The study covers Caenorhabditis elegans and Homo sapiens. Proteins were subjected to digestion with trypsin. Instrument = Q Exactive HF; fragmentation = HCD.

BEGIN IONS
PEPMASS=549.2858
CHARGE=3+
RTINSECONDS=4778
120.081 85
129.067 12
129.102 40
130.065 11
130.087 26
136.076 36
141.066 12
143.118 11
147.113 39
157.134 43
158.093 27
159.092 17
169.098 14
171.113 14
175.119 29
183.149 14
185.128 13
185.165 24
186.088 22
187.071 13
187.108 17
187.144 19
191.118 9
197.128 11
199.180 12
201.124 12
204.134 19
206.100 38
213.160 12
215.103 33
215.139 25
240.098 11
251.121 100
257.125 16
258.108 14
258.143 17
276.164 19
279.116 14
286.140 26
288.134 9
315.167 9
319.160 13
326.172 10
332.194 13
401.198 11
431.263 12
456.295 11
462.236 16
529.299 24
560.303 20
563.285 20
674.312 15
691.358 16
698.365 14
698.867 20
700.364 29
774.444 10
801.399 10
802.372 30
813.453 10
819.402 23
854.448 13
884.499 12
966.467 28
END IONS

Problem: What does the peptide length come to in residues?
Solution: Residues: 17.

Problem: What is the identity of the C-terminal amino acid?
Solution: Lysine, symbol K.

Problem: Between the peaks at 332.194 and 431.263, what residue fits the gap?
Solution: Observed difference: 99.069. Matching residue: valine (V). Residue mass: 99.068.

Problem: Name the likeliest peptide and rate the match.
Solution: NAAGEAVSTATIEVQGK
Confidence: secure, 99%
Also possible: none found

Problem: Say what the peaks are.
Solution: [(147.113, "y1"), (204.134, "y2"), (332.194, "y3"), (431.263, "y4"), (560.303, "y5"), (774.444, "y7"), (186.088, "b2"), (257.125, "b3"), (129.102, "y1-18"), (130.087, "y1-17"), (187.108, "y2-17"), (315.167, "y3-17"), (240.098, "b3-17"), (158.093, "a2")]

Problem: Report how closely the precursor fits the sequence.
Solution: The calculated value is m/z 549.2846, and the resulting error is +2.2 ppm.

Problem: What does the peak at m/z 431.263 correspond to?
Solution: The peak at m/z 431.263 comes from y4, that is, the last 4 residues (VQGK), charge 1+.

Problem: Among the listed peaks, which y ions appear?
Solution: y1, y2, y3, y4, y5 and y7.

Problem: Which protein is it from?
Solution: Kettin homolog (ketn-1, V6CLP5, Caenorhabditis elegans), residues 3261 to 3277.